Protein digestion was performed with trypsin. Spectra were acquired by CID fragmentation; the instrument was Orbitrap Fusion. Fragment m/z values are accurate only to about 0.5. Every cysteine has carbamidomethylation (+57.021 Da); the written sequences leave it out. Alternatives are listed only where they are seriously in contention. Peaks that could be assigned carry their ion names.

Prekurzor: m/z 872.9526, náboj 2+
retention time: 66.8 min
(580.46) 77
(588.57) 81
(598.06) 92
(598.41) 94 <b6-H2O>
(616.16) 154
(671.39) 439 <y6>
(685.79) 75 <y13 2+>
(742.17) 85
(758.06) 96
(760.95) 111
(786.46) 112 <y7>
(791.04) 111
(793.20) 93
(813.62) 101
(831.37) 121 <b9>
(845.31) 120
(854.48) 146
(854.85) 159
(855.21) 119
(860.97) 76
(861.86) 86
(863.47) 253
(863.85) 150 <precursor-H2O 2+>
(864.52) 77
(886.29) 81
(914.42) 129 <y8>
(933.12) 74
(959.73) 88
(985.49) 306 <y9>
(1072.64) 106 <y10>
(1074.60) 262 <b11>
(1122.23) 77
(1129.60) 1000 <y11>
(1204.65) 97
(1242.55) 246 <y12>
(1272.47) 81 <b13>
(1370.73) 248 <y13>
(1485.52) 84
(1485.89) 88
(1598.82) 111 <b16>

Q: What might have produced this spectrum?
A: STSVQIGSAQDPTNVIK
Posterior probability: 99%
Not ruled out: n/a

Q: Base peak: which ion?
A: The ion y11 accounts for m/z 1129.60: the last 11 residues (GSAQDPTNVIK), charge 1+.

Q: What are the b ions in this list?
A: b9, b11, b13 and b16.

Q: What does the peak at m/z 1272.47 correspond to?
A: m/z 1272.47 is assigned as b13, that is, the first 13 residues (STSVQIGSAQDPT), charge 1+.